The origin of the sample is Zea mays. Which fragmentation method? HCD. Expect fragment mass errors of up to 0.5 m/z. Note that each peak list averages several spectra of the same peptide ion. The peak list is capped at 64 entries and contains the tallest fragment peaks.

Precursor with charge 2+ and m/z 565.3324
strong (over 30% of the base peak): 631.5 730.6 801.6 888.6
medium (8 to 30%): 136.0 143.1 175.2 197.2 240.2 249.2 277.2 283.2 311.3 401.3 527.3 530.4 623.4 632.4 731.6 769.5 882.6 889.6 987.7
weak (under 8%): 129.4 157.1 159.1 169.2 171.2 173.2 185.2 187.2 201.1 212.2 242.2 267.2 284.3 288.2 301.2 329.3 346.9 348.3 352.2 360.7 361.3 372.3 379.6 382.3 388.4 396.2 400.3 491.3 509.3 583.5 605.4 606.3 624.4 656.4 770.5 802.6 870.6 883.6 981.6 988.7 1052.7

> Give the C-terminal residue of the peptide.
Arginine, written R.

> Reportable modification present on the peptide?
No, there is none to report.

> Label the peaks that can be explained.
175.2 → y1
288.2 → y2
530.4 → y4
631.5 → y5
730.6 → y6
801.6 → y7
888.6 → y8
987.7 → y9
143.1 → b2
242.2 → b3
329.3 → b4
400.3 → b5
157.1 → y1-H2O
870.6 → y8-H2O
311.3 → b4-H2O
382.3 → b5-H2O
301.2 → a4
372.3 → a5
401.3 → y3 or y7++
632.4 → y5 iso1
731.6 → y6 iso1
802.6 → y7 iso1
889.6 → y8 iso1
988.7 → y9 iso1

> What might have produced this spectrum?
AAVSAVTELLR - 0.99

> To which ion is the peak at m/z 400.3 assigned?
m/z 400.3: b5, the first 5 residues (AAVSA), charge 1+.

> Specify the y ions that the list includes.
y1, y2, y4, y5, y6, y7, y8 and y9.

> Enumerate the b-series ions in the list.
b2, b3, b4 and b5.